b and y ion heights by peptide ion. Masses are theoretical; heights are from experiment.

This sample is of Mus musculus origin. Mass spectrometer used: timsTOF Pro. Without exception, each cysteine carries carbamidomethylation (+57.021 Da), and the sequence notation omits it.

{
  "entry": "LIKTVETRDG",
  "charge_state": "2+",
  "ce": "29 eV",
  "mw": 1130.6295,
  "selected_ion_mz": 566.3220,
  "ions": [[347.17, 2, "y3"], [355.27, 22, "b3"], [448.22, 23, "y4"], [456.32, 21, "b4"], [555.39, 17, "b5"], [577.26, 17, "y5"], [676.33, 56, "y6"], [684.43, 13, "b6"], [777.37, 100, "y7"], [905.47, 38, "y8"], [1018.55, 8, "y9"]]
}

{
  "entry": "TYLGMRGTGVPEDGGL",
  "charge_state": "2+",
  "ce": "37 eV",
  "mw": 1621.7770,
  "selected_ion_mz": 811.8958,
  "ions": [[361.17, 34, "y4"], [490.21, 45, "y5"], [566.26, 35, "b5"], [587.27, 100, "y6"], [686.34, 28, "y7"], [722.37, 41, "b6"], [880.43, 33, "b8"], [937.46, 57, "b9"], [1036.52, 80, "b10"], [1057.53, 23, "y11"]]
}

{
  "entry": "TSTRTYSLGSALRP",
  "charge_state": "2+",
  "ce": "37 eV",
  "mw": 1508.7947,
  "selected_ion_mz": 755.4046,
  "ions": [[446.24, 74, "b4"], [600.35, 94, "y6"], [800.46, 58, "y8"], [910.46, 71, "b8"], [963.53, 74, "y9"], [967.48, 59, "b9"], [1054.52, 27, "b10"], [1064.57, 100, "y10"]]
}

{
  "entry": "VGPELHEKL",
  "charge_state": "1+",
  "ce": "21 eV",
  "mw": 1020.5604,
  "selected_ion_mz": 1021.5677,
  "ions": [[633.34, 66, "b6"], [639.38, 72, "y5"], [762.38, 65, "b7"], [865.48, 66, "y7"], [890.47, 100, "b8"]]
}

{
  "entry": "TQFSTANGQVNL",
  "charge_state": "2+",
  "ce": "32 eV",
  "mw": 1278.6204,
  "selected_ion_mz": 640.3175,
  "ions": [[345.21, 100, "y3"], [377.18, 27, "b3"], [464.21, 77, "b4"], [565.26, 69, "b5"], [636.30, 95, "b6"], [715.37, 80, "y7"], [750.34, 52, "b7"], [807.36, 64, "b8"], [816.42, 25, "y8"], [935.42, 73, "b9"], [1034.49, 51, "b10"], [1050.52, 50, "y10"]]
}

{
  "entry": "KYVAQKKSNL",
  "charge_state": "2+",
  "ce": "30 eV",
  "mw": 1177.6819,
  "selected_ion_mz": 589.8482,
  "ions": [[333.18, 24, "y3"], [391.23, 66, "b3"], [461.27, 34, "y4"], [462.27, 8, "b4"], [589.37, 23, "y5"], [590.33, 30, "b5"], [717.43, 61, "y6"], [718.42, 41, "b6"], [788.46, 34, "y7"], [846.52, 5, "b7"], [887.53, 100, "y8"], [933.55, 11, "b8"], [1050.59, 31, "y9"]]
}

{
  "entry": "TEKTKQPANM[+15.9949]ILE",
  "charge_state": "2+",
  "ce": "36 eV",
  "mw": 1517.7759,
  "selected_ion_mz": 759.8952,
  "ions": [[374.23, 52, "y3"], [460.24, 45, "b4"], [521.26, 52, "y4"], [588.34, 25, "b5"], [635.31, 34, "y5"], [716.39, 100, "b6"], [803.40, 67, "y7"], [813.45, 41, "b7"], [884.48, 37, "b8"], [931.46, 15, "y8"], [998.53, 13, "b9"]]
}

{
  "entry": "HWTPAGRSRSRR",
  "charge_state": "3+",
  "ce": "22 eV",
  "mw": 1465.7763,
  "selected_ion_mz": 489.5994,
  "ions": [[324.15, 58, "b2"], [425.19, 58, "b3"], [473.28, 56, "y8^2"], [521.80, 52, "y9^2"], [525.27, 94, "b9^2"], [568.79, 91, "b10^2"], [572.33, 63, "y10^2"], [646.84, 65, "b11^2"], [665.37, 100, "y11^2"]]
}

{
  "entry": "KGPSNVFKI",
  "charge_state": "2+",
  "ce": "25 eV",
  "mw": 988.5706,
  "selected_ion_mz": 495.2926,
  "ions": [[407.27, 79, "y3"], [484.25, 51, "b5"], [506.33, 65, "y4"], [583.32, 92, "b6"], [707.41, 58, "y6"], [730.39, 100, "b7"], [804.46, 38, "y7"], [858.48, 49, "b8"], [861.48, 56, "y8"]]
}

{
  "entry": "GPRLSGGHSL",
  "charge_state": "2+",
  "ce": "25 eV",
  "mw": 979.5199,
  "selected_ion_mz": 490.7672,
  "ions": [[311.18, 48, "b3"], [356.19, 93, "y3"], [424.27, 61, "b4"], [511.30, 44, "b5"], [557.27, 51, "y6"], [568.32, 72, "b6"], [625.34, 71, "b7"], [670.35, 21, "y7"], [762.40, 100, "b8"], [849.43, 54, "b9"]]
}

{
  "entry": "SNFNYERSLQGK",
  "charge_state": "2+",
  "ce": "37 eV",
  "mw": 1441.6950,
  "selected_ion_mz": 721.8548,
  "ions": [[349.15, 76, "b3"], [445.28, 89, "y4"], [463.19, 65, "b4"], [532.31, 62, "y5"], [626.26, 71, "b5"], [688.41, 45, "y6"], [755.30, 29, "b6"], [817.45, 34, "y7"], [911.40, 41, "b7"], [980.52, 100, "y8"], [1094.56, 32, "y9"]]
}

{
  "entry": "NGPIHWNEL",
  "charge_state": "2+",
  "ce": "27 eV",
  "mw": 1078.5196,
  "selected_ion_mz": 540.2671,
  "ions": [[375.19, 100, "y3"], [382.21, 24, "b4"], [519.27, 51, "b5"], [698.33, 58, "y5"], [705.35, 59, "b6"], [819.39, 17, "b7"], [908.46, 53, "y7"], [948.43, 35, "b8"], [965.48, 45, "y8"]]
}